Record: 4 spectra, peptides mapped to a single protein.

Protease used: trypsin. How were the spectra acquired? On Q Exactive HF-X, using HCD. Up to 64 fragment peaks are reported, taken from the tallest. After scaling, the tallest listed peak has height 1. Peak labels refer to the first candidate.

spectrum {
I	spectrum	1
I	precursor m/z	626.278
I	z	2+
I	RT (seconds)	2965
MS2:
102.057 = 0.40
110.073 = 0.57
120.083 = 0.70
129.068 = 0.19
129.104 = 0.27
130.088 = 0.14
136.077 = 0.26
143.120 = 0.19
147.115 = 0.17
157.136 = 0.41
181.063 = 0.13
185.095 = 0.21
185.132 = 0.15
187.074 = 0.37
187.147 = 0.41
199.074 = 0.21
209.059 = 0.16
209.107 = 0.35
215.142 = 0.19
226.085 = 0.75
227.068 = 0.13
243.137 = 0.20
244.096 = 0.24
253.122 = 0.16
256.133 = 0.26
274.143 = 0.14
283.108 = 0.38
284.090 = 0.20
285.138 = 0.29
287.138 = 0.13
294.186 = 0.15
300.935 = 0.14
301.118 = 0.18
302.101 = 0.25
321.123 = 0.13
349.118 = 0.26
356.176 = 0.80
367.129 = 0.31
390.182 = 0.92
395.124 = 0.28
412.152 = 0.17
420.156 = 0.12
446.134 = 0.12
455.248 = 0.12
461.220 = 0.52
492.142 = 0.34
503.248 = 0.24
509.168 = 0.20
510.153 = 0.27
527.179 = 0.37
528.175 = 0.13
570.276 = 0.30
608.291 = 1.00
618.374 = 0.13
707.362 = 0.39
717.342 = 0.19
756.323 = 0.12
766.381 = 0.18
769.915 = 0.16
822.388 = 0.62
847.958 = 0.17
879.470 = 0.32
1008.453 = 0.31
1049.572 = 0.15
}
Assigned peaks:
a1: 102.057
immonium H: 110.073
immonium F: 120.083
int. GE: 187.074
int. AH: 209.107
b2-H2O: 226.085
b2-NH3: 227.068
b2: 244.096
y2: 253.122
b3-H2O: 283.108
b3-NH3: 284.090
int. HF: 285.138
b3: 301.118
int. GED: 302.101
int. FAH: 356.176
y3: 390.182
b4-H2O: 412.152
int. VFAH: 455.248
y4: 461.220
int. FAHF: 503.248
b5-H2O: 527.179
y5: 608.291
y6: 707.362
y7: 822.388
y9: 1008.453
Possible peptides:
  ENGEDVFAHFS | firm, 99%

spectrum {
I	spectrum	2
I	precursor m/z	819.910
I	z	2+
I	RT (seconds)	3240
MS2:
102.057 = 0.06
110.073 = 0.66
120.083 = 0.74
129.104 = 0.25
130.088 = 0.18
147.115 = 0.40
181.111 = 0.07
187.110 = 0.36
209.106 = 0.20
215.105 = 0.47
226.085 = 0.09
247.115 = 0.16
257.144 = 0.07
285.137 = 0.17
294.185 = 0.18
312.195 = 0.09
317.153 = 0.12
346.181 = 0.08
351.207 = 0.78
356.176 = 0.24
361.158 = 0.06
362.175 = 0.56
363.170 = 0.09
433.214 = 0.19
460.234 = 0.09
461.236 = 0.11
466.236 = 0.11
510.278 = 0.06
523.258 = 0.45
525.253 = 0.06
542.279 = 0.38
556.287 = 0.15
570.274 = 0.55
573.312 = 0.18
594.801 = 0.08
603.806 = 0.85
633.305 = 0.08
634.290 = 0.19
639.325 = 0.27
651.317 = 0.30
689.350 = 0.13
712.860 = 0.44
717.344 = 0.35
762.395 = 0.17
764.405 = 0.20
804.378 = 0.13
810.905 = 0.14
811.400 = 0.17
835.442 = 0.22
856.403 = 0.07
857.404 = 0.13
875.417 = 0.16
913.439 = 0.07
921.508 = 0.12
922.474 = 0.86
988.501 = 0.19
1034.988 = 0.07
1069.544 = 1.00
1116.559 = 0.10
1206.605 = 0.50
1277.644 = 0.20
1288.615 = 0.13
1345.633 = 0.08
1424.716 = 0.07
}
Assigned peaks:
immonium H: 110.073
immonium F: 120.083
y1-H2O: 129.104
y1-NH3: 130.088
y1: 147.115
int. AH-CO: 181.111
a2: 187.110
int. AH: 209.106
b2: 215.105
int. HF-CO: 257.144
int. HF: 285.137
y2: 294.185
y3: 351.207
int. FAH: 356.176
b3: 362.175
b4: 433.214
y4: 466.236
y5: 523.258
a5: 542.279
b5: 570.274
y11-H2O^2: 594.801
y11^2: 603.806
y6-H2O: 633.305
y6-NH3: 634.290
y12^2: 639.325
y6: 651.317
a6: 689.350
y13^2: 712.860
b6: 717.344
y14^2: 762.395
y7: 764.405
b7: 804.378
parent-H2O^2: 810.905
parent-NH3^2: 811.400
y8: 835.442
b8-H2O: 857.404
b8: 875.417
y9: 922.474
b9: 988.501
y10: 1069.544
b10: 1116.559
y11: 1206.605
y12: 1277.644
b12: 1288.615
b13: 1345.633
y13: 1424.716
Possible peptides:
  DVFAHFSAIQGDGFK | firm, 99%

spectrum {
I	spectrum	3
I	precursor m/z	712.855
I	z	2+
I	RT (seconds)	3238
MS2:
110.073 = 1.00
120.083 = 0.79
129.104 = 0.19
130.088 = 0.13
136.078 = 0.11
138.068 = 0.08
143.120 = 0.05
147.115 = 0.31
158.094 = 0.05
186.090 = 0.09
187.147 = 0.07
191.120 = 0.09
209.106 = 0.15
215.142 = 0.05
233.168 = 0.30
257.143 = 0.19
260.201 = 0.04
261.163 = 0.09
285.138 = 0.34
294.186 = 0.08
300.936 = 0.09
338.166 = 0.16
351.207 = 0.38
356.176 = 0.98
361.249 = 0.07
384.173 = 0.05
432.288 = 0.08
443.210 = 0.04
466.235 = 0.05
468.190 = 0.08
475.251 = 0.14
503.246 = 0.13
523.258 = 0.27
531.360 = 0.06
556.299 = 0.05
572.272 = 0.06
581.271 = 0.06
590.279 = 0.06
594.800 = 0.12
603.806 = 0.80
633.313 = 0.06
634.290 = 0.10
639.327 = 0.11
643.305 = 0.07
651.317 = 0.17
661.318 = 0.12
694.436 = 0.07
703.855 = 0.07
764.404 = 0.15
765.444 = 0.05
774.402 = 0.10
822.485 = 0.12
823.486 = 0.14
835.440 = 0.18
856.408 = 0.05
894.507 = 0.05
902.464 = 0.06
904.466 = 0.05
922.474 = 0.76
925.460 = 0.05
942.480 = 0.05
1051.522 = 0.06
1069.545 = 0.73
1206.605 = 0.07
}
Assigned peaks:
immonium H: 110.073
immonium F: 120.083
y1-H2O: 129.104
y1-NH3: 130.088
y1: 147.115
int. QG-CO: 158.094
int. QG: 186.090
a2: 191.120
int. AH: 209.106
int. HF-CO: 257.143
int. HF: 285.138
y2: 294.186
b3-H2O: 338.166
y3: 351.207
b3: 356.176
int. AHFS: 443.210
y4: 466.235
a4: 475.251
b4: 503.246
y5: 523.258
b5-H2O: 572.272
b5: 590.279
y11-H2O^2: 594.800
y11^2: 603.806
y6-H2O: 633.313
y6-NH3: 634.290
y12^2: 639.327
b6-H2O: 643.305
y6: 651.317
b6: 661.318
parent-H2O^2: 703.855
y7: 764.404
b7: 774.402
y8: 835.440
b8: 902.464
y9-H2O: 904.466
y9: 922.474
y10: 1069.545
y11: 1206.605
Possible peptides:
  FAHFSAIQGDGFK | good, 90%

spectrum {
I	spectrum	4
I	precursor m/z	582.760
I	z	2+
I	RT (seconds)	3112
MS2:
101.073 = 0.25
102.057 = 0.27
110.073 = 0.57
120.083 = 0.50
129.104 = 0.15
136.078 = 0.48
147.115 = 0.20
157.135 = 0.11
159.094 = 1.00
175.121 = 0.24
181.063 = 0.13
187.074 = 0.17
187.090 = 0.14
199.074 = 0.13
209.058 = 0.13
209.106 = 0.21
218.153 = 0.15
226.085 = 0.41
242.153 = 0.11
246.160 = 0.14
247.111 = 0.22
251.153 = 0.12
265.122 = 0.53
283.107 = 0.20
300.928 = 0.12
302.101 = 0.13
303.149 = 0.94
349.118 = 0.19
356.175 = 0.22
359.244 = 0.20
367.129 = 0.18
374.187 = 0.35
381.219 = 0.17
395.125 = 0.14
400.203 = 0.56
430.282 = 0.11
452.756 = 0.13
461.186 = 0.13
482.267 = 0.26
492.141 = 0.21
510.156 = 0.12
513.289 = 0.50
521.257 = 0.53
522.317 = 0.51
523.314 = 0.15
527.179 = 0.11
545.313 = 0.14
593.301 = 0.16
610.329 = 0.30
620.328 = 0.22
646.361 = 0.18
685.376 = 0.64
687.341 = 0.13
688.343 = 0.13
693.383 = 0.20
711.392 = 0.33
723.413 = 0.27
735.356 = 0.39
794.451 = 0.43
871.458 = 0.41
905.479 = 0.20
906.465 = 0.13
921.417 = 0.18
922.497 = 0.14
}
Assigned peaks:
a1: 102.057
immonium H: 110.073
immonium F: 120.083
b2-H2O: 226.085
b3-H2O: 283.107
int. GED: 302.101
y2: 303.149
y3-H2O: 356.175
y3: 374.187
y4: 521.257
b5-H2O: 527.179
y5: 620.328
y6: 735.356
y8: 921.417
Possible peptides:
  ENGEDVFAHF | firm, 99%

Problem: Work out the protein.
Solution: Cold-shock protein (KII88_07250, A0AB35G037, Leuconostoc gelidum).

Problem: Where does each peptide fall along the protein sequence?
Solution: ENGEDVFAHF (21-30), ENGEDVFAHFS (21-31), DVFAHFSAIQGDGFK (25-39), FAHFSAIQGDGFK (27-39).

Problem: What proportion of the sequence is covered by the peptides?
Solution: They cover 19 of 66 residues (29%).